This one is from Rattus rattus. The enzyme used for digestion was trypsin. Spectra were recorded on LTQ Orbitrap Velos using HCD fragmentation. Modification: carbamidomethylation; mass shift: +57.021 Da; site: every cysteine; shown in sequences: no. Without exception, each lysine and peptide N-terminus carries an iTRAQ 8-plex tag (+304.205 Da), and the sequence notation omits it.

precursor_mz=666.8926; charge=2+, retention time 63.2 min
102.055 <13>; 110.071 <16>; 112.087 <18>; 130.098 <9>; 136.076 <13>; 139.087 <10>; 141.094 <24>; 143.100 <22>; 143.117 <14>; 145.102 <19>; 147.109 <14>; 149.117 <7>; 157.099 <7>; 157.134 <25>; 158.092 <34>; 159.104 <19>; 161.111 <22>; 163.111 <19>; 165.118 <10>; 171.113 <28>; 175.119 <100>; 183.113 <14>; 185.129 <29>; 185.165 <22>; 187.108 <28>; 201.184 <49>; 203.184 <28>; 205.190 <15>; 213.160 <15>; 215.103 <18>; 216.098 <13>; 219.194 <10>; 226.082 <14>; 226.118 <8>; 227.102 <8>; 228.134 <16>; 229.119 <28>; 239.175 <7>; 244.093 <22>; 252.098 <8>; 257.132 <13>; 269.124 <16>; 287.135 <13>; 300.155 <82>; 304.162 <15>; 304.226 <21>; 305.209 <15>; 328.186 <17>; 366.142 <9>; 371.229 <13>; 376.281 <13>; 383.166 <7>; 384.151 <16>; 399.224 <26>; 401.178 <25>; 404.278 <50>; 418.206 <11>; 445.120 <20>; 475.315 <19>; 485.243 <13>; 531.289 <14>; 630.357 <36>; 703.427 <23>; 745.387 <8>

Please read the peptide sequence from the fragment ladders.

Neutral precursor mass: 1331.771 Da, from m/z 666.8926 at charge 2+.

y series, read from the C-terminus, beginning at water plus a proton (19.018):
y1 175.119: +156.101 = R
y2 304.162: +129.043 = E
y3 418.206: +114.044 = N
y4 531.289: +113.083 = L/I
y5 630.357: +99.068 = V
y6 745.387: +115.030 = D
Step from the last y ion to MH+: 587.39 = residues not identified by this step

Stepping through the b ions from the N-terminus, beginning from a proton (1.007):
b1 404.278: +403.271 = V with the terminal +304.21
b2 475.315: +71.037 = A
b4 703.427: +228.112 = tentatively D + L/I, or E + V, or M + P, order unknown

b 475.315 plus y 745.387 differs from the neutral mass plus two protons by 113.08 = L/I

The assignment is VALDVLNER, and calculation gives its mass as 1331.772 Da. The masses do not tell L from I, so that choice is not read from the ladders.

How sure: 99%
Fragment annotation: 175.12 = y1 +R, 304.16 = y2 +E, 418.21 = y3 +N, 531.29 = y4 +L, 630.36 = y5 +V, 745.39 = y6 +D, 404.28 = b1 +V, 475.32 = b2 +A, 703.43 = b4 +LD, 158.09 = y1-NH3, 287.14 = y2-NH3, 401.18 = y3-NH3, 376.28 = a1, 300.16 = internal-ALD, 328.19 = internal-LDV, 399.22 = internal-ALDV, 102.06 = immonium E, 112.09 = immonium R-NH3, 305.21 = cleaved tag